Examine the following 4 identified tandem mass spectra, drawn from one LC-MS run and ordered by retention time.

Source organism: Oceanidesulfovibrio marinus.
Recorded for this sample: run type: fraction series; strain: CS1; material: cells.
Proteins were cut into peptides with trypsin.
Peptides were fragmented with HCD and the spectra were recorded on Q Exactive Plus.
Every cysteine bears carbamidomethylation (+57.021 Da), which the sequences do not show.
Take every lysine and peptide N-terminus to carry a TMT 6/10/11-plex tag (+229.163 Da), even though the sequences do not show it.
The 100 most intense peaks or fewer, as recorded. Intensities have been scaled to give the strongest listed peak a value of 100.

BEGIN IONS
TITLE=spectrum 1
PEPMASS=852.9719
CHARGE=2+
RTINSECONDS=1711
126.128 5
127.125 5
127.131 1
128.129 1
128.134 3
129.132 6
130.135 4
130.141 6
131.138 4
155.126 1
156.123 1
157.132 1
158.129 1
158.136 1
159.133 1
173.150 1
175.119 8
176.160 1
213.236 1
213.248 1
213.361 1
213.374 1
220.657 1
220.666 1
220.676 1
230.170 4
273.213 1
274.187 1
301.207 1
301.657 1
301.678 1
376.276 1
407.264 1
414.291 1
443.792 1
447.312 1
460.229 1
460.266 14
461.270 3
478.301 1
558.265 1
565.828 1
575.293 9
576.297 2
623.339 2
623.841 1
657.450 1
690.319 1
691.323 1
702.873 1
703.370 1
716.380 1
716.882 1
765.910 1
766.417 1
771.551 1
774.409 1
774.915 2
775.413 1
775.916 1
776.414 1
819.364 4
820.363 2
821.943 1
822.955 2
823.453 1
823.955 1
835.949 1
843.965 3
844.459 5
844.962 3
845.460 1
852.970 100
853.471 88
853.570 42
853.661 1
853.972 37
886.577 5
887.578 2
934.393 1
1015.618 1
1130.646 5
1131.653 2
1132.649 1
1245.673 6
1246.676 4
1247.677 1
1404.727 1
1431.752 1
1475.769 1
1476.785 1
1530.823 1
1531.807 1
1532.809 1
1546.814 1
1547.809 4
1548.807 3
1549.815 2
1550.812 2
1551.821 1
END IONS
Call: ALKDEDDWVR (0.99)
Mods: only the fixed ones | Monoisotopic mass: 1703.9248 Da | Error: +2.6 ppm | Stretches of unproven order: none
Explained peaks: {"175.119": "y1", "274.187": "y2", "460.266": "y3", "575.293": "y4", "690.319": "y5", "819.364": "y6", "934.393": "y7", "1404.727": "y9", "702.873": "y9²⁺", "301.207": "b1", "414.291": "b2", "771.551": "b3", "886.577": "b4", "1015.618": "b5", "1130.646": "b6", "565.828": "b6²⁺", "1245.673": "b7", "623.339": "b7²⁺", "1431.752": "b8", "716.380": "b8²⁺", "1530.823": "b9", "765.910": "b9²⁺", "558.265": "y4-NH3", "273.213": "a1", "843.965": "precursor-H2O²⁺", "844.459": "precursor-NH3²⁺", "852.970": "precursor²⁺", "230.170": "cleaved tag", "126.128": "reporter ion", "127.125": "reporter ion", "127.131": "reporter ion", "128.129": "reporter ion", "128.134": "reporter ion", "129.132": "reporter ion", "130.135": "reporter ion", "130.141": "reporter ion", "131.138": "reporter ion", "461.270": "y3 isotope", "576.297": "y4 isotope", "623.841": "b7²⁺ isotope", "691.323": "y5 isotope", "703.370": "y9²⁺ isotope", "716.882": "b8²⁺ isotope", "766.417": "b9²⁺ isotope", "820.363": "y6 isotope", "844.962": "precursor-NH3²⁺ isotope", "845.460": "precursor-NH3²⁺ 2nd isotope", "853.471": "precursor²⁺ isotope", "853.972": "precursor²⁺ 2nd isotope", "887.578": "b4 isotope", "1131.653": "b6 isotope", "1132.649": "b6 2nd isotope", "1246.676": "b7 isotope", "1247.677": "b7 2nd isotope"}

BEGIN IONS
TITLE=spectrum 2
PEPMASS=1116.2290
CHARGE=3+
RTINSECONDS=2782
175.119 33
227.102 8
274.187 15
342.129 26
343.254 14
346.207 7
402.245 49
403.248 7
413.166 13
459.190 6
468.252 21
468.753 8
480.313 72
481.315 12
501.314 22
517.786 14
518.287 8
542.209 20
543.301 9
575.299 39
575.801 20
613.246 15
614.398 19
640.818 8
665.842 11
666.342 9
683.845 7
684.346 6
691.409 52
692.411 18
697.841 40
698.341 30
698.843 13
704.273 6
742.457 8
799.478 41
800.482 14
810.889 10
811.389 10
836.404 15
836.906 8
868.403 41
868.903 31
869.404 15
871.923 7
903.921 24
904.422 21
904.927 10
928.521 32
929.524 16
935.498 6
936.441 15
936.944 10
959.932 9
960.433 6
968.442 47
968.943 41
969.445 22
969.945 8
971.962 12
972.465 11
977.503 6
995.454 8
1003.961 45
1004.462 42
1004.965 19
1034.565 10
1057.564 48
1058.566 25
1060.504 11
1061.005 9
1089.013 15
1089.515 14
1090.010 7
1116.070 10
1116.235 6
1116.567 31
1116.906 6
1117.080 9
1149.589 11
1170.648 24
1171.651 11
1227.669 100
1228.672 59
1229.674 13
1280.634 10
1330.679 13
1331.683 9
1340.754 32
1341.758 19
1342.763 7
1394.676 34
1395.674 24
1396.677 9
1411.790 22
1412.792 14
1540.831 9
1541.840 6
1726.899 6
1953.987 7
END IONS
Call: LHPNPM(ox)VDMNPEDAEALGLEEGQLVQVR (0.99)
Mods: oxidation on M6 | Monoisotopic mass: 3345.6536 Da | Error: +3.5 ppm | Stretches of unproven order: P3-N4, P5-M6, P11-E12
Explained peaks: {"175.119": "y1", "274.187": "y2", "402.245": "y3", "501.314": "y4", "614.398": "y5", "742.457": "y6", "799.478": "y7", "928.521": "y8", "1057.564": "y9", "1170.648": "y10", "1227.669": "y11", "1340.754": "y12", "1411.790": "y13", "1540.831": "y14", "1726.899": "y16", "343.254": "b1", "480.313": "b2", "691.409": "b4", "346.207": "b4²⁺", "935.498": "b6", "468.252": "b6²⁺", "1034.565": "b7", "517.786": "b7²⁺", "1149.589": "b8", "575.299": "b8²⁺", "1280.634": "b9", "640.818": "b9²⁺", "1394.676": "b10", "697.841": "b10²⁺", "810.889": "b12²⁺", "868.403": "b13²⁺", "903.921": "b14²⁺", "968.442": "b15²⁺", "1003.961": "b16²⁺", "1060.504": "b17²⁺", "1089.013": "b18²⁺", "1330.679": "b10-CH4SO", "959.932": "b15-NH3²⁺", "995.454": "b16-NH3²⁺", "227.102": "internal-PE", "342.129": "internal-PED", "413.166": "internal-PEDA", "459.190": "internal-PM(ox)VD", "542.209": "internal-PEDAE", "613.246": "internal-PEDAEA", "704.273": "internal-PM(ox)VDMN", "403.248": "y3 isotope", "468.753": "b6²⁺ isotope", "481.315": "b2 isotope", "518.287": "b7²⁺ isotope", "575.801": "b8²⁺ isotope", "692.411": "b4 isotope", "698.341": "b10²⁺ isotope", "698.843": "b10²⁺ 2nd isotope", "800.482": "y7 isotope", "811.389": "b12²⁺ isotope", "868.903": "b13²⁺ isotope", "869.404": "b13²⁺ 2nd isotope", "904.422": "b14²⁺ isotope", "904.927": "b14²⁺ 2nd isotope", "929.524": "y8 isotope", "960.433": "b15-NH3²⁺ isotope", "968.943": "b15²⁺ isotope", "969.445": "b15²⁺ 2nd isotope", "969.945": "b15²⁺ 3rd isotope", "1004.462": "b16²⁺ isotope", "1004.965": "b16²⁺ 2nd isotope", "1058.566": "y9 isotope", "1061.005": "b17²⁺ isotope", "1089.515": "b18²⁺ isotope", "1090.010": "b18²⁺ 2nd isotope", "1171.651": "y10 isotope", "1228.672": "y11 isotope", "1229.674": "y11 2nd isotope", "1331.683": "b10-CH4SO isotope", "1341.758": "y12 isotope", "1342.763": "y12 2nd isotope", "1395.674": "b10 isotope", "1396.677": "b10 2nd isotope", "1412.792": "y13 isotope", "1541.840": "y14 isotope"}

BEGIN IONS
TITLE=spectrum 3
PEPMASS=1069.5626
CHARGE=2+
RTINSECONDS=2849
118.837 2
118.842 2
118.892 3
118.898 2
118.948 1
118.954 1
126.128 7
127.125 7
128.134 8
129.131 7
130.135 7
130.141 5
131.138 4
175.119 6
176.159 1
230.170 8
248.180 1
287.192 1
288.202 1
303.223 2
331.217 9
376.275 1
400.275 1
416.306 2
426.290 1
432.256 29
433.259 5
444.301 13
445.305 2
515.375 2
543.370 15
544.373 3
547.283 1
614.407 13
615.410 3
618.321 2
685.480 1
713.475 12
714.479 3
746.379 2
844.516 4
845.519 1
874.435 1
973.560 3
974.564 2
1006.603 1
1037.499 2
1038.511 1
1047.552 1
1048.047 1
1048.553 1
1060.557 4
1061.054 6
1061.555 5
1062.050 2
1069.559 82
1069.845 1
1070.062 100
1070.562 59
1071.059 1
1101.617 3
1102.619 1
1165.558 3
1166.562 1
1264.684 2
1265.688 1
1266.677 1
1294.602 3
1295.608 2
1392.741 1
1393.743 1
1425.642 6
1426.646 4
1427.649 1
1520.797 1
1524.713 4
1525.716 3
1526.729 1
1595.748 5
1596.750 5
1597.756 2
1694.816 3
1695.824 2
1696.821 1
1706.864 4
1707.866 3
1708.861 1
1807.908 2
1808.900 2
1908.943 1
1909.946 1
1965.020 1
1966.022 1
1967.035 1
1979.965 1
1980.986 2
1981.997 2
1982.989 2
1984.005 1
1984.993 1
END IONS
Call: TLVAVMEQYQQADGSIR (0.99)
Mods: only the fixed ones | Monoisotopic mass: 2137.1040 Da | Error: +3.1 ppm | Stretches of unproven order: G14-S15
Explained peaks: {"175.119": "y1", "288.202": "y2", "432.256": "y4", "547.283": "y5", "618.321": "y6", "746.379": "y7", "874.435": "y8", "1037.499": "y9", "1165.558": "y10", "1294.602": "y11", "1425.642": "y12", "1524.713": "y13", "1595.748": "y14", "1694.816": "y15", "1807.908": "y16", "331.217": "b1", "444.301": "b2", "543.370": "b3", "614.407": "b4", "713.475": "b5", "844.516": "b6", "973.560": "b7", "1101.617": "b8", "1264.684": "b9", "1392.741": "b10", "1520.797": "b11", "1706.864": "b13", "426.290": "b2-H2O", "303.223": "a1", "416.306": "a2", "515.375": "a3", "685.480": "a5", "1060.557": "precursor-H2O²⁺", "1061.054": "precursor-NH3²⁺", "1069.559": "precursor²⁺", "230.170": "cleaved tag", "126.128": "reporter ion", "127.125": "reporter ion", "128.134": "reporter ion", "129.131": "reporter ion", "130.135": "reporter ion", "130.141": "reporter ion", "131.138": "reporter ion", "433.259": "y4 isotope", "445.305": "b2 isotope", "544.373": "b3 isotope", "615.410": "b4 isotope", "714.479": "b5 isotope", "845.519": "b6 isotope", "974.564": "b7 isotope", "1038.511": "y9 isotope", "1061.555": "precursor-NH3²⁺ isotope", "1062.050": "precursor-NH3²⁺ 2nd isotope", "1070.062": "precursor²⁺ isotope", "1070.562": "precursor²⁺ 2nd isotope", "1071.059": "precursor²⁺ 3rd isotope", "1102.619": "b8 isotope", "1166.562": "y10 isotope", "1265.688": "b9 isotope", "1295.608": "y11 isotope", "1393.743": "b10 isotope", "1426.646": "y12 isotope", "1427.649": "y12 2nd isotope", "1525.716": "y13 isotope", "1526.729": "y13 2nd isotope", "1596.750": "y14 isotope", "1597.756": "y14 2nd isotope", "1695.824": "y15 isotope", "1696.821": "y15 2nd isotope", "1707.866": "b13 isotope", "1708.861": "b13 2nd isotope", "1808.900": "y16 isotope"}

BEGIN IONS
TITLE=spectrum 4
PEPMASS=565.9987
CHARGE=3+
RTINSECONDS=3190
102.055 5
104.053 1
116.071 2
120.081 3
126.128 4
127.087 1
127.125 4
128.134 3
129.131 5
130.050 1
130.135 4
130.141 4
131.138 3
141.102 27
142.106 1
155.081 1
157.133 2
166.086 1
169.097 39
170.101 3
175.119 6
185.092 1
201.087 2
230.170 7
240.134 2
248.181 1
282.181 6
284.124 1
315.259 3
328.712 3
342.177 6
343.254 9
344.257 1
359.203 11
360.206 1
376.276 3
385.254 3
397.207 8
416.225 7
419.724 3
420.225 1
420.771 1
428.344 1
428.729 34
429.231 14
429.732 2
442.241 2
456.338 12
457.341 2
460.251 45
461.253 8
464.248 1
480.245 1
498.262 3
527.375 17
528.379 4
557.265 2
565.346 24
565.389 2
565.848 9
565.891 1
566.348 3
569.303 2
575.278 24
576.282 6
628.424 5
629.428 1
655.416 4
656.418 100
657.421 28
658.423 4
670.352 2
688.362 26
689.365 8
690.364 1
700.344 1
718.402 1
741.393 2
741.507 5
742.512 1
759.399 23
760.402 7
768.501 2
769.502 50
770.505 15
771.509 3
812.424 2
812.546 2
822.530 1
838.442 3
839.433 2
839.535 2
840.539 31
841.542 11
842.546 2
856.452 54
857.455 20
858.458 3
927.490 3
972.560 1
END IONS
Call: LLAELAPALDTPSR (0.99)
Mods: only the fixed ones | Monoisotopic mass: 1694.9770 Da | Error: -1.6 ppm | Stretches of unproven order: P12-S13
Explained peaks: {"175.119": "y1", "359.203": "y3", "460.251": "y4", "575.278": "y5", "688.362": "y6", "759.399": "y7", "856.452": "y8", "428.729": "y8²⁺", "927.490": "y9", "464.248": "y9²⁺", "343.254": "b1", "456.338": "b2", "527.375": "b3", "656.418": "b4", "769.502": "b5", "840.539": "b6", "342.177": "y3-NH3", "442.241": "y4-H2O", "557.265": "y5-H2O", "670.352": "y6-H2O", "741.393": "y7-H2O", "838.442": "y8-H2O", "839.433": "y8-NH3", "419.724": "y8-H2O²⁺", "822.530": "b6-H2O", "315.259": "a1", "428.344": "a2", "628.424": "a4", "741.507": "a5", "812.546": "a6", "141.102": "internal-AP-CO", "169.097": "internal-AP", "185.092": "internal-PS", "201.087": "internal-AE", "240.134": "internal-APA", "282.181": "internal-LAP", "397.207": "internal-PALD", "102.055": "immonium E", "230.170": "cleaved tag", "126.128": "reporter ion", "127.125": "reporter ion", "128.134": "reporter ion", "129.131": "reporter ion", "130.135": "reporter ion", "130.141": "reporter ion", "131.138": "reporter ion", "142.106": "internal-AP-CO isotope", "170.101": "internal-AP isotope", "344.257": "b1 isotope", "360.206": "y3 isotope", "420.225": "y8-H2O²⁺ isotope", "429.231": "y8²⁺ isotope", "429.732": "y8²⁺ 2nd isotope", "457.341": "b2 isotope", "461.253": "y4 isotope", "528.379": "b3 isotope", "576.282": "y5 isotope", "629.428": "a4 isotope", "657.421": "b4 isotope", "658.423": "b4 2nd isotope", "689.365": "y6 isotope", "690.364": "y6 2nd isotope", "742.512": "a5 isotope", "760.402": "y7 isotope", "770.505": "b5 isotope", "771.509": "b5 2nd isotope", "841.542": "b6 isotope", "842.546": "b6 2nd isotope", "857.455": "y8 isotope", "858.458": "y8 2nd isotope"}